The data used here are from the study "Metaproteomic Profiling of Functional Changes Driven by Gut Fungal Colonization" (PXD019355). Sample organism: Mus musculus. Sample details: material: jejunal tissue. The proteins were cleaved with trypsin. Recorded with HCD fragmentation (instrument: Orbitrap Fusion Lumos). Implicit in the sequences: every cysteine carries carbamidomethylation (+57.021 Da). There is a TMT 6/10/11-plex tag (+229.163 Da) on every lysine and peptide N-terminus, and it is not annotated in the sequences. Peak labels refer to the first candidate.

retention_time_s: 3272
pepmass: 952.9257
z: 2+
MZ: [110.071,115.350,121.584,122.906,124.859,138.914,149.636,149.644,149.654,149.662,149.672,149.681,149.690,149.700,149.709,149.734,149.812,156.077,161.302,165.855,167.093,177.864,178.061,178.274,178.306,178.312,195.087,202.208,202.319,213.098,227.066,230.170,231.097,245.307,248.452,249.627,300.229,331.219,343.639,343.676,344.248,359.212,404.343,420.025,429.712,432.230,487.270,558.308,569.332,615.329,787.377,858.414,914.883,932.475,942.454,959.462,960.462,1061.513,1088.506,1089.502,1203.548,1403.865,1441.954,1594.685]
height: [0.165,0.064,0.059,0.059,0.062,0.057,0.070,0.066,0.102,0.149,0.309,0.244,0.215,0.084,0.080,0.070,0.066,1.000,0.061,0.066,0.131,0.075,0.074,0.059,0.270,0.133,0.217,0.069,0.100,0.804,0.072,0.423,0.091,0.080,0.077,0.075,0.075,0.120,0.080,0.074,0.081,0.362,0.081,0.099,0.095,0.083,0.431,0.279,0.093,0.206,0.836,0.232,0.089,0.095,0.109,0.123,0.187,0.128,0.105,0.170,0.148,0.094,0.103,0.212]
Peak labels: 156.077 y1 +H, 213.098 y2 +G, 359.212 b1 +E, 487.270 b2 +Q, 558.308 b3 +A, 615.329 b4 +G, 787.377 b6 +GD, 858.414 b7 +A, 959.462 b8 +T, 1088.506 b9 +E, 195.087 y2-H2O, 331.219 a1, 231.097 int TE, 110.071 imm H, 230.170 intact tag
Candidate peptides:
- EQAGGDATENFEDVGH - near certain, 99%
Chemical formula: C76[13C]4H118N21[15N]O32 | Theoretical neutral mass: 1903.8387 Da | Intensity explained: 51% | Bonds covered: 10 of 15 | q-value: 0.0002 | Protein: Cytochrome b5 (Cyb5a, P56395) | Protein positions: 53-68 | Neutral mass: 1903.837 Da | Stretches of unproven order: G5-D6, N10-V14